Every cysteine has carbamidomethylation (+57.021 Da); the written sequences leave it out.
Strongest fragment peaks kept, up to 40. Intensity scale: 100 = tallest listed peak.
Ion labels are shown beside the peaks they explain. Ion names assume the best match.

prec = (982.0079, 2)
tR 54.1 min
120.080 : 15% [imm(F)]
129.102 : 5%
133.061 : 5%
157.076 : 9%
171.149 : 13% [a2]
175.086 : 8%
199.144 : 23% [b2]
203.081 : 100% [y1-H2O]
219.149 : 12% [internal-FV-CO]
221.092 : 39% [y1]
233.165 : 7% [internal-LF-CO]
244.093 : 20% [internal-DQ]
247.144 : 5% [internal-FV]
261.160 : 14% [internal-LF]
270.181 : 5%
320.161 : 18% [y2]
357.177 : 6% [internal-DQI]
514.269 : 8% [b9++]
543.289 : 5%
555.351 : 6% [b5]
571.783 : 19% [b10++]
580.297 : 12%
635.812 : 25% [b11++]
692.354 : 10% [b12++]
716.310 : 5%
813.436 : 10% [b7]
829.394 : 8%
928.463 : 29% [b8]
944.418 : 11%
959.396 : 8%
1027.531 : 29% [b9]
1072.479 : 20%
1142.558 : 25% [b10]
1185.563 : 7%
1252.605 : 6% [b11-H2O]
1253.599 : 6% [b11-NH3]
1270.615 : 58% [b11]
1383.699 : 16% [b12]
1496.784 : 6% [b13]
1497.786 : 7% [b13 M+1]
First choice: VVIKDEEDVDQILFVW[+15.9949]
Certainty: 90%
Elemental formula: C91H139N19O29
Calculated mass: 1961.9986 Da
Mass error: +1.3 ppm
Explained intensity: 83%
Backbone bonds with an ion: 11 of 15
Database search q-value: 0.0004
Observed mass: 1962.001 Da

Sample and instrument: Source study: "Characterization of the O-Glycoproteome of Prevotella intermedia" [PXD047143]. Species of origin: Prevotella intermedia ATCC 25611 = DSM 20706. Experimental condition: strain: ATCC 25611. Cleavage enzyme: trypsin. The mass spectrometer used for acquisition was Orbitrap Fusion Lumos.